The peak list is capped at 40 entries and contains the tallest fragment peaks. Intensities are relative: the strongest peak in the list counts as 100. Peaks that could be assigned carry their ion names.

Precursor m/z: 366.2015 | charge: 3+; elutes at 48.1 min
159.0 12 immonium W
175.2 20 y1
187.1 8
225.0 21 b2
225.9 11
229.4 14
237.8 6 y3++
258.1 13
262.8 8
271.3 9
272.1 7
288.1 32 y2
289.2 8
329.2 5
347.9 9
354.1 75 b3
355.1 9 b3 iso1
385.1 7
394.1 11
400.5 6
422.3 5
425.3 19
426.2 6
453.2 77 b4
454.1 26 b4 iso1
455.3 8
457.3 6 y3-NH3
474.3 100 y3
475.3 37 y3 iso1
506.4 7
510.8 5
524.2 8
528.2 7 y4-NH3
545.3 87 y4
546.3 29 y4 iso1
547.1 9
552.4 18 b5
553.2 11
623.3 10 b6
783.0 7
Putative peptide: SHEVVAWIR (prob. 0.99)
Formula: C50H77N15O13 | Calculated mass: 1095.5825 Da | Precursor mass error: +0.1 ppm | Cleavages seen: 7 of 8 | Source protein: H/ACA ribonucleoprotein complex subunit DKC1 (DKC1, O60832) | Organism: Homo sapiens | Termini: one end was not made by the enzyme

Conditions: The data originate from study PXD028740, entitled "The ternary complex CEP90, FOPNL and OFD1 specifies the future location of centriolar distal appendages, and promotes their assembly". Biological source: Homo sapiens. Recorded for this sample: strain: HEK293 Flp-In T-REx; material: centrosome-nucleus complexes; extract: streptavidin pull-down (BioID). Proteins were digested with trypsin. Instrument: Orbitrap Fusion; fragmentation: CID. Fragments were measured at unit resolution, so match them within 0.5 m/z.